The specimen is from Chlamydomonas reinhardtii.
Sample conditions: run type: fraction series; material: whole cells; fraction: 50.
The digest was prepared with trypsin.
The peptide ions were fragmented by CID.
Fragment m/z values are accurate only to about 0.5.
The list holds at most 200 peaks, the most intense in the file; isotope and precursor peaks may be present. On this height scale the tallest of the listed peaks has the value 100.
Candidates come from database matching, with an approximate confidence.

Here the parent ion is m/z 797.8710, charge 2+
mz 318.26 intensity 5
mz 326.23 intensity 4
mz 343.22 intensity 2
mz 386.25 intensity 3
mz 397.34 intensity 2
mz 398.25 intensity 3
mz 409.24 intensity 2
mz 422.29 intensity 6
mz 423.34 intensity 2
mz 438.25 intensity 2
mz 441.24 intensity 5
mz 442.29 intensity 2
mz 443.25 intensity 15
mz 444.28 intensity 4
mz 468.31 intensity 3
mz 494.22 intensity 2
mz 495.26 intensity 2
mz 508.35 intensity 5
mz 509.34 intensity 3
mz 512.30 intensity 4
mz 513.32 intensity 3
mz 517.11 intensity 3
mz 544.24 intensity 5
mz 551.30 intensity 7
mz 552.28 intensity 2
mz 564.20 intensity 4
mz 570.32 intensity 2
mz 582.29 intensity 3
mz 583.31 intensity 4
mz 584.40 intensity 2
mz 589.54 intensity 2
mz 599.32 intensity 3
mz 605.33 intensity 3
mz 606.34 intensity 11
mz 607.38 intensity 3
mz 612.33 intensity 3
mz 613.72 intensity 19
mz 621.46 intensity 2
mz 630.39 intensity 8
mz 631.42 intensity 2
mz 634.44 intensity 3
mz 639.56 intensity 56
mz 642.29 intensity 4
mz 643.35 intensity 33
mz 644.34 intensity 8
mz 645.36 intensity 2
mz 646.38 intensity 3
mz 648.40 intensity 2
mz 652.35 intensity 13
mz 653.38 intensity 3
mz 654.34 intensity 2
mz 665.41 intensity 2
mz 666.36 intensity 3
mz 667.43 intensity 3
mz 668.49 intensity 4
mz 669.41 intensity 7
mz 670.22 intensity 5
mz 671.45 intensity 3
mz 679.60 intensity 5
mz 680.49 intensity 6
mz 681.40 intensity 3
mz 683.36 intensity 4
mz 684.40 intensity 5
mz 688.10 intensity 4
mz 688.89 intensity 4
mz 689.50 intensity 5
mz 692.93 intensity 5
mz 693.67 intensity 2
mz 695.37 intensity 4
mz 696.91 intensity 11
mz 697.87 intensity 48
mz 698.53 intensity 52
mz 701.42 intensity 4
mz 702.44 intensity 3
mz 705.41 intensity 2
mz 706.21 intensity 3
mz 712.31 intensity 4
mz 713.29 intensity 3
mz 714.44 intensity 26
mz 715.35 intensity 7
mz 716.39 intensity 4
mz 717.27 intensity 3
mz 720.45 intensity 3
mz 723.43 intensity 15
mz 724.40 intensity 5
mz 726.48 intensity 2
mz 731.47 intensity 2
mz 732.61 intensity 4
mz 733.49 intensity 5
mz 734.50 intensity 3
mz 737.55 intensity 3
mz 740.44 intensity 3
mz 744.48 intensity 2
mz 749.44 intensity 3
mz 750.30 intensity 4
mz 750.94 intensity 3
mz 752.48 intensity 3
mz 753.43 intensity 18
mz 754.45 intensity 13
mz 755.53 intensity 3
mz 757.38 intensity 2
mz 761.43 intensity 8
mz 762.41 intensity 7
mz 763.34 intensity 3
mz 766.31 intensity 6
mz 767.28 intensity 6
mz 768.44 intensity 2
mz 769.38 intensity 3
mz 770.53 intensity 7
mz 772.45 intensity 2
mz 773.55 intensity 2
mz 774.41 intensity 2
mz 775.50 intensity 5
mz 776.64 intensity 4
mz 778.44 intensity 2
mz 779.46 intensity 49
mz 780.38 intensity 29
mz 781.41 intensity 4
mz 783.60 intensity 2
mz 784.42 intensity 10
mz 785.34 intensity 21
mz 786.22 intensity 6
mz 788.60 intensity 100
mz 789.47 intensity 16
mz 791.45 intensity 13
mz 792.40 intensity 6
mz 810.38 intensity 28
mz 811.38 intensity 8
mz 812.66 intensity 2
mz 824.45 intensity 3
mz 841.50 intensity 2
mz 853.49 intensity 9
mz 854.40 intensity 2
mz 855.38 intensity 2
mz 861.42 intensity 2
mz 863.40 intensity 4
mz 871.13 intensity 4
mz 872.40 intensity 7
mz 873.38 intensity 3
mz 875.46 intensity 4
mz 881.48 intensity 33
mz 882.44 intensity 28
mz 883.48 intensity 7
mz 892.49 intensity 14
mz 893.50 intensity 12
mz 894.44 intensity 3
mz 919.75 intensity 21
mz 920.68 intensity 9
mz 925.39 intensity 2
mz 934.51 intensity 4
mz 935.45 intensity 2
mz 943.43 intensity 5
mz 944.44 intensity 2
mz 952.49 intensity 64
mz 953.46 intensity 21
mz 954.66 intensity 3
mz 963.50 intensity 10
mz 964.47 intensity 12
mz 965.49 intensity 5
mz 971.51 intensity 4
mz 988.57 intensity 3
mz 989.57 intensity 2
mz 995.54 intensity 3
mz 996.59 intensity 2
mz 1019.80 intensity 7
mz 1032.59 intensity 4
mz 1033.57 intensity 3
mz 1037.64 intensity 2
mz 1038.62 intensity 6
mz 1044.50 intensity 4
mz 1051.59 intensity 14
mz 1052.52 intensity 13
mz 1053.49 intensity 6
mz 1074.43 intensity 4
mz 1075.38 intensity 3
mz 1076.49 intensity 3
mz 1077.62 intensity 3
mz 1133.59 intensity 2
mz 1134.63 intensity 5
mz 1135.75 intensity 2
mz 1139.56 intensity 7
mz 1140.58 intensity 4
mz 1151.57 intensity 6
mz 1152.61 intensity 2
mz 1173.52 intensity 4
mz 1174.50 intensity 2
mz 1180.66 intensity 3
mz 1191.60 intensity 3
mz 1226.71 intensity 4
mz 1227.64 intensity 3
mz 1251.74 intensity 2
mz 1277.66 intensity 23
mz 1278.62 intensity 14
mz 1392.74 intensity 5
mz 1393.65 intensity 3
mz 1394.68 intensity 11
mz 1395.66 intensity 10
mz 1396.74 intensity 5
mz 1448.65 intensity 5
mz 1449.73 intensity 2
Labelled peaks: 422.29: y3, 551.30: y4, 652.35: y5, 723.43: y6, 810.38: y7, 881.48: y8, 952.49: y9, 1051.59: y10, 1180.66: y11, 1277.66: y12, 639.56: y12 2+, 1392.74: y13, 696.91: y13 2+, 544.24: b5, 643.35: b6, 714.44: b7, 785.34: b8, 872.40: b9, 943.43: b10, 1044.50: b11, 1173.52: b12, 1448.65: b14, 705.41: y6-H2O, 934.51: y9-H2O, 630.39: y12-H2O 2+, 788.60: parent-H2O 2+, 423.34: y3 13C, 552.28: y4 13C, 644.34: b6 13C, 653.38: y5 13C, 715.35: b7 13C, 724.40: y6 13C, 786.22: b8 13C, 811.38: y7 13C, 873.38: b9 13C, 944.44: b10 13C, 953.46: y9 13C, 1174.50: b12 13C, 1278.62: y12 13C, 1393.65: y13 13C, 1449.73: b14 13C
Suggested sequence: MADPEVAASATEFQK - confident, 99%
Precursor error: -4.4 ppm
Explained intensity: 39%
Bond coverage: 12 of 14
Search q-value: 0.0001
Species: Chlamydomonas reinhardtii
Measured neutral mass: 1593.727 Da